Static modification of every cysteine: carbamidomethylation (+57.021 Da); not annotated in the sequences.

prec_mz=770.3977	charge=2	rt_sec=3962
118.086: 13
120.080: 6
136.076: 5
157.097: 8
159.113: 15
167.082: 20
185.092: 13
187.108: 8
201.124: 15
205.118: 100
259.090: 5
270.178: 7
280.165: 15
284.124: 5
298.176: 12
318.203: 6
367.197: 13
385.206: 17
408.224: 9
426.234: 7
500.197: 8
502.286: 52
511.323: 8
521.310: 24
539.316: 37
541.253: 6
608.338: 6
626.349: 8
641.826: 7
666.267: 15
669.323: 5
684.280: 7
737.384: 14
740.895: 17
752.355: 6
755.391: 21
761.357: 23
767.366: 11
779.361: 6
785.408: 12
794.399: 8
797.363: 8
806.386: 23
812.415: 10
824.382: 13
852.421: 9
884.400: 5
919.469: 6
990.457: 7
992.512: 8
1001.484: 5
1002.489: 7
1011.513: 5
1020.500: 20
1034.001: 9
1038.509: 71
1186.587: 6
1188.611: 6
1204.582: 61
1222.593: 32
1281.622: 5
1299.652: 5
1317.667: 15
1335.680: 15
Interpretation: LTGPGLSEGPEPSISV
Match confidence: very strong
Modifications: none
Formula: C67H110N16O25
Theoretical neutral mass: 1538.7828 Da
Precursor error: -1.3 ppm
Backbone bonds with an ion: 9 of 15
Protein: Marginal zone B- and B1-cell-specific protein (MZB1, Q8WU39)
Protein positions: 113-128
Taxon: Homo sapiens
Explained peaks: 118.09 y1, 205.12 y2, 318.20 y3, 502.29 y5, 785.41 y8, 1001.48 y10, 426.23 b5, 539.32 b6, 626.35 b7, 755.39 b8, 812.42 b9, 1038.51 b11, 1222.59 b13, 1335.68 b14, 187.11 y2-18, 408.22 b5-18, 521.31 b6-18, 608.34 b7-18, 737.38 b8-18, 794.40 b9-18, 1020.50 b11-18, 1204.58 b13-18, 1317.67 b14-18, 511.32 a6, 157.10 internal PS-28, 167.08 internal PS-18, 185.09 internal PS, 201.12 internal LS, 280.17 internal PSI-18, 284.12 internal EGP, 298.18 internal PSI, 385.21 internal PSIS

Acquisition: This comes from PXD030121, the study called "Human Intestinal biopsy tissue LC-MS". Sample origin: Homo sapiens. Sample conditions: material: colon biopsy tissue; clinical group: severe ulcerative colitis; treatment: none (no infliximab history). Digest: trypsin. Fragment spectra were generated by HCD and measured on Orbitrap Exploris 480.